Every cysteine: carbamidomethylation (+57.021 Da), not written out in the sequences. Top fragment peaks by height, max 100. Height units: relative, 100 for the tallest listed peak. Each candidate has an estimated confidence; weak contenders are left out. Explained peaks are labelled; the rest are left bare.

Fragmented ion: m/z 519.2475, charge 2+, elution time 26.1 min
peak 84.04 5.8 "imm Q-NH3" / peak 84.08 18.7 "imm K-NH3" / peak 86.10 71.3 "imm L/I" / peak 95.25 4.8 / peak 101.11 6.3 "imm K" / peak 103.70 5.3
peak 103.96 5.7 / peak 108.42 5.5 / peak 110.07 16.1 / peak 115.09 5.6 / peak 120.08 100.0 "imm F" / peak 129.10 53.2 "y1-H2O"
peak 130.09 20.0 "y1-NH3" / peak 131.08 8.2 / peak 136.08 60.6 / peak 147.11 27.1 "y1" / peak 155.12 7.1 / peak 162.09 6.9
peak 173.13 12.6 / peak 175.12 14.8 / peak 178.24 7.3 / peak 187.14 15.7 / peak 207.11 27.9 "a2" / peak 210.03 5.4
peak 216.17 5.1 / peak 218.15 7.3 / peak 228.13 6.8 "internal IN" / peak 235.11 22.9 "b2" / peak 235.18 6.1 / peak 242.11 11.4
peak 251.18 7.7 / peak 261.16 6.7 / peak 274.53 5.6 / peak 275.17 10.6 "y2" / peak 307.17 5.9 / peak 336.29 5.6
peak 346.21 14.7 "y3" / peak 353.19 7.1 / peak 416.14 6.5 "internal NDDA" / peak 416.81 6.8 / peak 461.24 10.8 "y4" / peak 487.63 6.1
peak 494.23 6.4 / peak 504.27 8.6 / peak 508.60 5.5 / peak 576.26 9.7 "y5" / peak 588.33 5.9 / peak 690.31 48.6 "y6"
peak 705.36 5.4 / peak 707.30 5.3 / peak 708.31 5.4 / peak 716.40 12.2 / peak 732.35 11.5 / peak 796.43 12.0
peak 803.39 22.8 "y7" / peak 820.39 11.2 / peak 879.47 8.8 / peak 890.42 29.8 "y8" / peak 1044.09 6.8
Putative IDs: {"FSINDDAQK": 0.99}
Calculated mass: 1036.4825 Da
Precursor error: -2.0 ppm
Intensity explained: 58%
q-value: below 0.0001
Source protein: Quinolinate synthase (nadA, A0A2G8IBR4)
Precursor neutral mass: 1036.480 Da

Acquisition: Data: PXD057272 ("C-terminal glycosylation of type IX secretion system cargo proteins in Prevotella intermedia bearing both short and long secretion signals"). Taxon: Prevotella intermedia ATCC 25611 = DSM 20706. Conditions of this sample: strain: ATCC 25611; medium: brain-heart infusion and tryptic soy broth with hemin, vitamin K and cysteine; time: 24 h growth. The peptides come from proteins digested with trypsin. Acquired on Orbitrap Fusion Lumos.